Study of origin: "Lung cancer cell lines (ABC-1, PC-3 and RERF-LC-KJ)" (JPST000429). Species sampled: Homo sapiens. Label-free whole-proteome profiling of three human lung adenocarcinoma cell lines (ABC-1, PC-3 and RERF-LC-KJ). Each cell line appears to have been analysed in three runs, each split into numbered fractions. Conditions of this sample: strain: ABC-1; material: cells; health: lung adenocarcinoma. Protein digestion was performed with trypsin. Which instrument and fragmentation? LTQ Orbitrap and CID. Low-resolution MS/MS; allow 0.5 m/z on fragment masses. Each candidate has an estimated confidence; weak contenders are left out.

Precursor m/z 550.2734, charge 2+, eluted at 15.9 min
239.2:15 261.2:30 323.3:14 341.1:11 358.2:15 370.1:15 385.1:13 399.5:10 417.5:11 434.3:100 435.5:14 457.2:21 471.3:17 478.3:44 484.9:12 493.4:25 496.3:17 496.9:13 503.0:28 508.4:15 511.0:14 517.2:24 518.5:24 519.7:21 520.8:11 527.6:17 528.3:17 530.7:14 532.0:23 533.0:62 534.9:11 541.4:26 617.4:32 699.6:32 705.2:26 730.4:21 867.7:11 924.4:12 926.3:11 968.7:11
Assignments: 434.3 is y7++, 617.4 is y5, 541.4 is parent-H2O++, 730.4 is y6, 471.3 is y4-NH3, 370.1 is b3, 484.9 is y8++, 867.7 is y7, 968.7 is y8
Proposed sequence: MTHLEAQNR
Match confidence: 0.99
PTMs: none; Calculated monoisotopic mass: 1098.5240 Da; Mass error: +7.5 ppm; Explained intensity: 28%; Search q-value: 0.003; Termini: one end was not made by the enzyme; Residues whose order the peaks leave open: E5-R9